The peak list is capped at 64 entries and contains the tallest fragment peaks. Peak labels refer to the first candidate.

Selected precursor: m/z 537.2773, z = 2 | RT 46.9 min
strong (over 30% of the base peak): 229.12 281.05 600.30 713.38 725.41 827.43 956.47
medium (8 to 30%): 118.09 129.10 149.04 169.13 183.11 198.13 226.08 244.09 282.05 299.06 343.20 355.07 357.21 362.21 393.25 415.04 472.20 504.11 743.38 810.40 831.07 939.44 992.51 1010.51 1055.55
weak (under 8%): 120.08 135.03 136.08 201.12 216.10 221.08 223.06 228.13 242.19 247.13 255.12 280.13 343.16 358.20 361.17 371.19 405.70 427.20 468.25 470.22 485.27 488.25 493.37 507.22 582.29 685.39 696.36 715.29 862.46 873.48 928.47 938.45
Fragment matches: 118.09 y1 +V; 247.13 y2 +E; 361.17 y3 +N; 242.19 b2 +KL; 357.21 b3 +D; 485.27 b4 +Q; 600.30 b5 +D; 713.38 b6 +L; 827.43 b7 +N; 956.47 b8 +E; 229.12 y2-H2O; 343.16 y3-H2O; 468.25 b4-NH3; 582.29 b5-H2O; 696.36 b6-NH3; 810.40 b7-NH3; 405.70 b7-NH3++; 938.45 b8-H2O; 939.44 b8-NH3; 470.22 b8-NH3++; 685.39 a6; 928.47 a8; 216.10 int DQ-CO; 228.13 int LN; 244.09 int DQ; 472.20 int LDQD
Hits:
- KLDQDLNEV (confidence 0.99)
Elemental formula: C45H76N12O18 | Calculated monoisotopic mass: 1072.5401 Da | Share of listed intensity explained: 51% | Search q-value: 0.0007 | Measured neutral mass: 1072.540 Da | Order taken from the database: K1-L2

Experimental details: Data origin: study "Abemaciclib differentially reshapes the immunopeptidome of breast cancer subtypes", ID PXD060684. The sample analysed here came from Homo sapiens. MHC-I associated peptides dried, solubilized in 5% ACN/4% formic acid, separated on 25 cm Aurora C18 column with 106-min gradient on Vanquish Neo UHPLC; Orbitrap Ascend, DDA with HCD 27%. Conditions of this sample: strain: CAMA-1; material: cell line; health: breast adenocarcinoma (HR+); treatment: abemaciclib. The spectra come from peptides that were not subjected to protease digestion. What were the spectra measured on? LTQ FT.